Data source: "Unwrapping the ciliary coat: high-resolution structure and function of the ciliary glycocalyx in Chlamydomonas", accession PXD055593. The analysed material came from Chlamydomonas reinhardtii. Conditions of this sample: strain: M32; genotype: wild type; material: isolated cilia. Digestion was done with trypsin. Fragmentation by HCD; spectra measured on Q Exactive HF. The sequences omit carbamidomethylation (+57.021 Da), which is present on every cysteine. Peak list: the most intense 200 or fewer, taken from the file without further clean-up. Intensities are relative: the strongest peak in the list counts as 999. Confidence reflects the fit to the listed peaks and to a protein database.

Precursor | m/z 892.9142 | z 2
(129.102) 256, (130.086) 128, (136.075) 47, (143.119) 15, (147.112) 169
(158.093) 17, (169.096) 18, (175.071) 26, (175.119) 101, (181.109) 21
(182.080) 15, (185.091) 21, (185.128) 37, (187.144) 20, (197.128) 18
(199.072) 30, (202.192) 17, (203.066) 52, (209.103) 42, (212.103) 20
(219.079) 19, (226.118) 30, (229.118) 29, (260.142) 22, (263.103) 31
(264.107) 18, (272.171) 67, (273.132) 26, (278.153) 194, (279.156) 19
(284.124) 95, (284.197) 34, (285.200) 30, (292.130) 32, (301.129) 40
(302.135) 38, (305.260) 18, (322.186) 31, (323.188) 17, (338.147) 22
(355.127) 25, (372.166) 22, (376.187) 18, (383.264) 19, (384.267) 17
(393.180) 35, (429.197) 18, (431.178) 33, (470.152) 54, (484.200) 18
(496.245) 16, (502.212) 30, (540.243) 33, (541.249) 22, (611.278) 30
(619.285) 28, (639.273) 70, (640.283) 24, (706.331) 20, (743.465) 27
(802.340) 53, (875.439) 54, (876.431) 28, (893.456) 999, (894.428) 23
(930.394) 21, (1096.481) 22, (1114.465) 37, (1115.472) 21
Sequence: DSVEAHYQTTIFDMK
P(correct): 99%
Other contenders: n/a
Modifications: none
Formula: C78H117N19O27S
Calculated mass: 1783.8087 Da
Share of listed intensity explained: 44%
Backbone bonds with an ion: 10 of 14
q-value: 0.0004
Protein match: CCDC113/CCDC96 coiled-coil domain-containing protein (CHLRE_03g160050v5, A0A2K3DWC0)
Location: 220-234
Protein's organism: Chlamydomonas reinhardtii
Identified fragments:
147.112	y1
278.153	y2
393.180	y3
540.243	y4
203.066	b2
431.178	b4
502.212	b5
639.273	b6
802.340	b7
930.394	b8
129.102	y1-H2O
130.086	y1-NH3
260.142	y2-H2O
284.124	b3-H2O
484.200	b5-H2O
175.071	a2
611.278	a6
181.109	int. AH-CO
209.103	int. AH
229.118	int. VE
263.103	int. FD
273.132	int. HY-CO
292.130	int. YQ
301.129	int. HY
338.147	int. EAH
372.166	int. AHY
376.187	int. IFD
136.075	imm(Y)
279.156	y2 isotope
541.249	y4 isotope